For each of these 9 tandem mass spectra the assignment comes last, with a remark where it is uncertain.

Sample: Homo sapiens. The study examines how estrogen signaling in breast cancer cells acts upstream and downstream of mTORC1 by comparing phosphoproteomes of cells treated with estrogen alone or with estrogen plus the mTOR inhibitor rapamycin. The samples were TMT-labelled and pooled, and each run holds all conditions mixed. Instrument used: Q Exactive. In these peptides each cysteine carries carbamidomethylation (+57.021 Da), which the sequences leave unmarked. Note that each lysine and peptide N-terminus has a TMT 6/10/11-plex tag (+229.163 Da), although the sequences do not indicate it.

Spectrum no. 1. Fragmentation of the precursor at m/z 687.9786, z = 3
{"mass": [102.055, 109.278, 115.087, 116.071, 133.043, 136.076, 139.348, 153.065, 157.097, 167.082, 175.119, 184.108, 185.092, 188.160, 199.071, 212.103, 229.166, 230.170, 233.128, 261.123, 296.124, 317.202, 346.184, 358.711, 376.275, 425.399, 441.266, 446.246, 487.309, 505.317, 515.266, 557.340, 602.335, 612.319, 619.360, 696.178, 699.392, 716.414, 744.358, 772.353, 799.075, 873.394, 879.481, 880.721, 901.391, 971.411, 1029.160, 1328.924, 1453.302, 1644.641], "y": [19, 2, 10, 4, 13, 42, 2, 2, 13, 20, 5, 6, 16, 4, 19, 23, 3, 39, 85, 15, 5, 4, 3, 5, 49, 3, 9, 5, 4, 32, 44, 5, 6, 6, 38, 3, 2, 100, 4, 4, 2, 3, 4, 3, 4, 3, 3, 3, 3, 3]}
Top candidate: SES[+79.9663]PCESPYPNEK [highly likely]
Formula: C79[13C]8H135N18[15N]2O33PS
Matched intensity: 85%
Protein match: THO complex subunit 2 (THOC2, Q8NI27)
Protein's organism: Homo sapiens
Observed mass: 2060.914 Da
Annotation:
  102.055 imm(E)
  133.043 imm(C(cam))
  136.076 imm(Y)
  157.097 internal-SP-CO
  167.082 internal-SP-H2O
  184.108 internal-PN-CO
  185.092 internal-SP
  212.103 internal-PN
  230.170 tag ion
  233.128 internal-PY-CO
  261.123 internal-PY
  317.202 b1
  358.711 y4²⁺
  376.275 y1
  446.246 b2
  487.309 y2-H2O
  505.317 y2
  515.266 b3-H3PO4
  602.335 y3-NH3
  612.319 b4-H3PO4
  619.360 y3
  699.392 y4-NH3
  716.414 y4
  772.353 b5-H3PO4
  879.481 y5
  901.391 b6-H3PO4

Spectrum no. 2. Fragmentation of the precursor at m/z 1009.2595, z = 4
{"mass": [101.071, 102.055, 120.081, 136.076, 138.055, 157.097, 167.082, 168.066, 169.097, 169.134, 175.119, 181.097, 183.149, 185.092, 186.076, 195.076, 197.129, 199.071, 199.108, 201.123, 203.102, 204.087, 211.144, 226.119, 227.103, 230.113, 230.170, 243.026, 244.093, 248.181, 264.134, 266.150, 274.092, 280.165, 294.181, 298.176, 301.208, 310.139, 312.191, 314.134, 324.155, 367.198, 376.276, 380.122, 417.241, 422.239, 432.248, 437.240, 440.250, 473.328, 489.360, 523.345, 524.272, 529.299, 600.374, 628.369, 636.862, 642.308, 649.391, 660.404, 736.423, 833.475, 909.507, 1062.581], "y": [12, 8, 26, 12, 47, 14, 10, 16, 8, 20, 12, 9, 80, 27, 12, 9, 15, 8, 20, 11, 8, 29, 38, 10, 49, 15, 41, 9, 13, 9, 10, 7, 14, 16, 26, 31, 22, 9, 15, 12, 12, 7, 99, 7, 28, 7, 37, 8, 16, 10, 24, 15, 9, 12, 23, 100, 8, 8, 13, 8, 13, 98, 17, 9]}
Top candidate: unidentified
Observed mass: 4033.009 Da

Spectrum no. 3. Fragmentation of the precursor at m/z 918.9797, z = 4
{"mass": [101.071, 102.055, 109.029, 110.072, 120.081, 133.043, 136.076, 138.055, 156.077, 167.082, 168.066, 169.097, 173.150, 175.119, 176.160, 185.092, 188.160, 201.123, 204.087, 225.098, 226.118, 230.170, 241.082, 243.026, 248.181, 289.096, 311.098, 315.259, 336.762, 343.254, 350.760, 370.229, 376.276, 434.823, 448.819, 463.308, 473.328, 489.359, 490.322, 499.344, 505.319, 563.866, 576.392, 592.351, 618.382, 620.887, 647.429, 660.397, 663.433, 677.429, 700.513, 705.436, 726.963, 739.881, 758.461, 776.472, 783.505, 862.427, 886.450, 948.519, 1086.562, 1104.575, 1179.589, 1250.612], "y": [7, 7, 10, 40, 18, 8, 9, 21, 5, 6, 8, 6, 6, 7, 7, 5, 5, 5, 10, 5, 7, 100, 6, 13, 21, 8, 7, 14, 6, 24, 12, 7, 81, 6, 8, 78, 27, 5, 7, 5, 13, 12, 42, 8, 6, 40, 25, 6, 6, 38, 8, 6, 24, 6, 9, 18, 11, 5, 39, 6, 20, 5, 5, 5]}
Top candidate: unidentified
Observed mass: 3671.890 Da

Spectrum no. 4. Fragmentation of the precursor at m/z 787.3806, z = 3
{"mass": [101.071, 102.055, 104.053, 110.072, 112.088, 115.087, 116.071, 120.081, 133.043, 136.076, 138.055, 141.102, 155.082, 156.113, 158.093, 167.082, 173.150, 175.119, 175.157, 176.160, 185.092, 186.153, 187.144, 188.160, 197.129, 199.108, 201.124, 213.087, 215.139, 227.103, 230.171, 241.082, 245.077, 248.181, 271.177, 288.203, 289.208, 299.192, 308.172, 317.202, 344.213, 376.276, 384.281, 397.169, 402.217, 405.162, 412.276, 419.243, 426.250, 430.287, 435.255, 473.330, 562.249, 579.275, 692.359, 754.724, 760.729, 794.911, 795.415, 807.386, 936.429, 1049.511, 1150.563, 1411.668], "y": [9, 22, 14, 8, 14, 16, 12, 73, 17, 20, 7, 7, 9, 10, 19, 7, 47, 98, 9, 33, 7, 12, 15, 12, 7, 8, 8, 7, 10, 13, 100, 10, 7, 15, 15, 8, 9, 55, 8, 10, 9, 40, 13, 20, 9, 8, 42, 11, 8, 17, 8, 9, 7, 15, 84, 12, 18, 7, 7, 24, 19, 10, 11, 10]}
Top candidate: S[+79.9663]LPARDGGFTLEDICMLR [almost certain]
Formula: C95[13C]4H164N26[15N]O33PS2
Matched intensity: 59%
Protein match: Phosphatidylinositol-3,5-bisphosphate 3-phosphatase MTMR14 (MTMR14, Q8NCE2)
Protein's organism: Homo sapiens
Observed mass: 2359.120 Da
Annotation:
  102.055 imm(E)
  104.053 imm(M)
  112.088 imm(R-NH3)
  120.081 imm(F)
  133.043 imm(C(cam))
  158.093 y1-NH3
  175.119 y1
  187.144 internal-TL-CO
  197.129 internal-TL-H2O
  215.139 internal-TL
  230.171 tag ion
  245.077 internal-ED
  271.177 y2-NH3
  288.203 y2
  397.169 b1
  402.217 y3-NH3
  405.162 internal-ICM
  412.276 b2-H3PO4
  419.243 y3
  426.250 b6-H3PO4²⁺
  562.249 y4-NH3
  579.275 y4
  692.359 y5
  754.724 precursor-H3PO4³⁺
  807.386 y6
  936.429 y7
  1049.511 y8
  1150.563 y9
  1411.668 y12

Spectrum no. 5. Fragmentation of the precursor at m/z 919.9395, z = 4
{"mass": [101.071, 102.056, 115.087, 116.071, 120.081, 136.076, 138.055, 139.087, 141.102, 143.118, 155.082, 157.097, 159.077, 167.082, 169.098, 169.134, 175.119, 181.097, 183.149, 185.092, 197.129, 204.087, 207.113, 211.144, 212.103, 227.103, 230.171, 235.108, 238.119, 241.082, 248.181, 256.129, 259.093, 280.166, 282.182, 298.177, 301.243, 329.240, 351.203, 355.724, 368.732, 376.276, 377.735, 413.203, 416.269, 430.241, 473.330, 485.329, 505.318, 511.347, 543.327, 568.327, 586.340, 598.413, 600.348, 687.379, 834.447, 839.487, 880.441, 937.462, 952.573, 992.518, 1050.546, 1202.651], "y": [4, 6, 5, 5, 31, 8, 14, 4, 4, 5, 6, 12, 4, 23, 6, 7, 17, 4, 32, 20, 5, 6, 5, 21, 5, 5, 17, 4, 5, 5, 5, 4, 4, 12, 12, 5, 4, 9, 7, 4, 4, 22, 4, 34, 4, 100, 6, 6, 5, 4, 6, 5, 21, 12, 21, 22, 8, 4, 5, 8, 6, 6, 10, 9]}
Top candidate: unassigned
Observed mass: 3675.729 Da

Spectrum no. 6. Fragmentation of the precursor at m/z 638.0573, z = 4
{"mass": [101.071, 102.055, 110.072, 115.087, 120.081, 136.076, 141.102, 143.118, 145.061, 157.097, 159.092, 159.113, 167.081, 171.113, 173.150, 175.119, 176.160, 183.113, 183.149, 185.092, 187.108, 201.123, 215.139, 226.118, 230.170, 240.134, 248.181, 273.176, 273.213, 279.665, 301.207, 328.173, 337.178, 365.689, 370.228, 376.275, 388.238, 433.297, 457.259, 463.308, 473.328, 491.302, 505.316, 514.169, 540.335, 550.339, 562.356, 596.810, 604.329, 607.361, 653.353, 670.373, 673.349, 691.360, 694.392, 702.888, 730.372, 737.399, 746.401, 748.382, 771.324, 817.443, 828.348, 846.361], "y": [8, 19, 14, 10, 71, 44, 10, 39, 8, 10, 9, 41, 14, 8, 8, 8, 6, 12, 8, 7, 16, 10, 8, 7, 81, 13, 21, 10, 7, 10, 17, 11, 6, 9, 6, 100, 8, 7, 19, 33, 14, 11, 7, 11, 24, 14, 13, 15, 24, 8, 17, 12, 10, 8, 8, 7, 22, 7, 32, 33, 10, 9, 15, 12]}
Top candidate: unidentified
Observed mass: 2548.200 Da

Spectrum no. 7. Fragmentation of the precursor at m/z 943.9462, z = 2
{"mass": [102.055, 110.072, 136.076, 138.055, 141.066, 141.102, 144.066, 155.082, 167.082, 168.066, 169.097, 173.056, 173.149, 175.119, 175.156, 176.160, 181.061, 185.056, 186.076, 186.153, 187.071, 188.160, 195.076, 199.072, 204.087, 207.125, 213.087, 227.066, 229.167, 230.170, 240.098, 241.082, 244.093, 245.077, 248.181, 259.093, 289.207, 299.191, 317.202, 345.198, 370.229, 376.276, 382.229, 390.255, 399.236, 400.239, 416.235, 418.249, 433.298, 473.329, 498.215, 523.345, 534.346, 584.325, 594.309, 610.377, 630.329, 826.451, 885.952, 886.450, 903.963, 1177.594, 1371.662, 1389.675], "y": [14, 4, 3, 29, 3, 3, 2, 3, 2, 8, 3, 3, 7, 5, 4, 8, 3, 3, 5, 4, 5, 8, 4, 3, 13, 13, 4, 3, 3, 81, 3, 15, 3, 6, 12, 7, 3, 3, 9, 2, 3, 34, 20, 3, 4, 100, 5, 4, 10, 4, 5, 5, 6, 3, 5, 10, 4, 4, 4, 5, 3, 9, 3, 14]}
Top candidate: ST[+79.9663]PDSTYSESFK [more likely than not]; else STPDS[+79.9663]TYSESFK [less likely]; else STPDST[+79.9663]YSESFK [less likely]
Protein match: Grainyhead-like protein 2 homolog (GRHL2, Q6ISB3)
Protein's organism: Homo sapiens
Observed mass: 1885.878 Da
Annotation (best match):
  102.055 imm(E)
  136.076 imm(Y)
  230.170 tag ion
  289.207 a1
  317.202 b1
  376.276 y1
  400.239 b2-H3PO4
  498.215 b2
  523.345 y2
  610.377 y3
  826.451 y5
  1177.594 y8
  1371.662 y10-H2O
  1389.675 y10

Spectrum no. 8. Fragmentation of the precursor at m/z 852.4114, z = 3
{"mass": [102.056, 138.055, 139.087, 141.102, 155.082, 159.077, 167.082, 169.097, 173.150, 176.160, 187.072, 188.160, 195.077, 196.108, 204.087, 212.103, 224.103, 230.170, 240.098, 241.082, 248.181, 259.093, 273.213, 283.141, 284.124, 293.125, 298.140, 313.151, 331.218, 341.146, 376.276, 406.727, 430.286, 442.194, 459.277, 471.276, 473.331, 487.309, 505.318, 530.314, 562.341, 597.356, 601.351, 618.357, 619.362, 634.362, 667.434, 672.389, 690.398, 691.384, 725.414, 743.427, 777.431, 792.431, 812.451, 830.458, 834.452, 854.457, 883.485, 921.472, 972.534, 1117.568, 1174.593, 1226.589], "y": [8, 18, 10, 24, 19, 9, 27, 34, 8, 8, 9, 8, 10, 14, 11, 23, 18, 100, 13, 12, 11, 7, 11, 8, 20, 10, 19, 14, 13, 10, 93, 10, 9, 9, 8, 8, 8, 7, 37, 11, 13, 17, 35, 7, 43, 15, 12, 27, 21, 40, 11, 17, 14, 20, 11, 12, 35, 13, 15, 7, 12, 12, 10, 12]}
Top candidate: unassigned
Observed mass: 2554.212 Da

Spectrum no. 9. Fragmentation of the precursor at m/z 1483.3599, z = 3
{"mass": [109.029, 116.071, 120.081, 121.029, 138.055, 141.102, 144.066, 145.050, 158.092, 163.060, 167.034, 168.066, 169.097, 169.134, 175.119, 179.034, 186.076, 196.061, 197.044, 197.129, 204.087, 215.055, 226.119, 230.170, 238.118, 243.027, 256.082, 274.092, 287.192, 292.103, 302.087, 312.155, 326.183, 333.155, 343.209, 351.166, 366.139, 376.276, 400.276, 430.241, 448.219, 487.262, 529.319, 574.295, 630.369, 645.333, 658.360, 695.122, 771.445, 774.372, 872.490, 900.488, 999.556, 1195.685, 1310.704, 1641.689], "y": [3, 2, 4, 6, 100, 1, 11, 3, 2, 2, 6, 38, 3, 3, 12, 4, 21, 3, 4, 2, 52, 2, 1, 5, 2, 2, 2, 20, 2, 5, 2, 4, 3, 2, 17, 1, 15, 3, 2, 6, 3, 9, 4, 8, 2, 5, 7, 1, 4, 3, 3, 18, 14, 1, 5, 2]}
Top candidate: none found
Observed mass: 4447.058 Da